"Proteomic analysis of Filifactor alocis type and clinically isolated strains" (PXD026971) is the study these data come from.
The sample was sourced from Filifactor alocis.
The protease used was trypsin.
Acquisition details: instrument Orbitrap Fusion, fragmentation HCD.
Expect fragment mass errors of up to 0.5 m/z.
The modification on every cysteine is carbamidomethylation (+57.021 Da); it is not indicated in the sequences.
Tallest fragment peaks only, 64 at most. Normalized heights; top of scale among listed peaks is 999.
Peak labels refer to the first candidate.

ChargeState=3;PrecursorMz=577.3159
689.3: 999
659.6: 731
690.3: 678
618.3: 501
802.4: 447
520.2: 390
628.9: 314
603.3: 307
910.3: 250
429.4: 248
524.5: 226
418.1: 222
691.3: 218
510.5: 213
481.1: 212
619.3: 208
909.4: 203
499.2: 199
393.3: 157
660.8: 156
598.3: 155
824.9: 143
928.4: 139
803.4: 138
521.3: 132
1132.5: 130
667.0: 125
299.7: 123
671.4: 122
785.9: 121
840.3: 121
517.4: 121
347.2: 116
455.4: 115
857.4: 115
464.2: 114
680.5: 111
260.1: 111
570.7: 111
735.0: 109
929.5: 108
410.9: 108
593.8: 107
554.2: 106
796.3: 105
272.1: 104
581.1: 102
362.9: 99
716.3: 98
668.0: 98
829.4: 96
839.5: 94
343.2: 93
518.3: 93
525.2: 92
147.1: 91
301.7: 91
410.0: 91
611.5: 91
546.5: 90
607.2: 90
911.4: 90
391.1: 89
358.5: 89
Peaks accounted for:
| m/z | ion |
|---|---|
| 147.1 | y1+ |
| 347.2 | y3+ |
| 418.1 | y4+ |
| 429.4 | b9++ |
| 499.2 | b5+ |
| 517.4 | y5+ |
| 598.3 | b6+ |
| 607.2 | b13++ or y13-H2O++ |
| 618.3 | y6+ |
| 619.3 | y6+ isotope |
| 689.3 | y7+ |
| 802.4 | y8+ |
| 803.4 | y8+ isotope |
| 857.4 | b9+ |
| 928.4 | b10+ |
| 1132.5 | y12+ |
Best hit: QVVTAVSDGAIATVAAEK (high, 99%)
Monoisotopic mass: 1728.9258 Da
Precursor error: +0.1 ppm
Backbone bonds with an ion: 10 of 17
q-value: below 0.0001
Source protein: Thioredoxin reductase (trxB, D6GPI8)
Taxon: Filifactor alocis
Observed mass: 1728.926 Da